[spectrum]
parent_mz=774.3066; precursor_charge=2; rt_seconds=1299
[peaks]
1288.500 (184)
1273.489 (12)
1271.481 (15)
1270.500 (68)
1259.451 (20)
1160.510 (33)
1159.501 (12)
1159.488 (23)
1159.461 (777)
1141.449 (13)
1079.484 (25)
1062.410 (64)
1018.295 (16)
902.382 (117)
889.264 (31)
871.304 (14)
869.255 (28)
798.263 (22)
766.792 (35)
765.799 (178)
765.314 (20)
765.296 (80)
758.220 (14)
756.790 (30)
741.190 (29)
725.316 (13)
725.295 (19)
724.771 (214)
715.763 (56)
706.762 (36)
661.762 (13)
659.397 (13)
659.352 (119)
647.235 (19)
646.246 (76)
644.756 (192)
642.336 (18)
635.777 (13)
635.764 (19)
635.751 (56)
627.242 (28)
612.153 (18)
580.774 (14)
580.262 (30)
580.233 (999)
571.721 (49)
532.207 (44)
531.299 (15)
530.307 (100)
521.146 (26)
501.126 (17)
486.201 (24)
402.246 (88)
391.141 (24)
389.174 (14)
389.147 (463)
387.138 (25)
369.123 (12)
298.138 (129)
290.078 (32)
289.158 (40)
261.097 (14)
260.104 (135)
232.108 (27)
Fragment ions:
mz,ion
232.108,a2
260.104,b2
289.158,y2
290.078,int(C[+57.0215]E)
389.147,b3
402.246,y3
486.201,b4
530.307,y4
571.721,y8-NH3(2+)
580.233,y8(2+)
635.751,y9-H2O(2+)
644.756,y9(2+)
659.352,y5
715.763,y10-H2O(2+)
724.771,y10(2+)
725.316,prec-H3PO4(2+)
758.220,int(PC[+57.0215]Y[+79.9663]EQ)
765.296,prec-H2O(2+)
765.799,prec-NH3(2+)
871.304,int(PC[+57.0215]Y[+79.9663]EQL)
889.264,b6
902.382,y6
1018.295,b7
1062.410,y7
1141.449,y8-H2O
1159.461,y8
1259.451,b9
1270.500,y9-H2O
1271.481,y9-NH3
1288.500,y9
Proposed peptide: VC[+57.0215]EPC[+57.0215]Y[+79.9663]EQLNR
Match confidence: secure
Formula: C60H95N18O24PS2
Neutral mass: 1546.599 Da
Order taken from the database: N10-R11

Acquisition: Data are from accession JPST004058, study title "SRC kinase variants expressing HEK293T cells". Species: Homo sapiens. Experimental condition: strain: HEK293T; material: cell lysate; extract: TiO2 phosphopeptide enrichment. Protein digestion was performed with trypsin.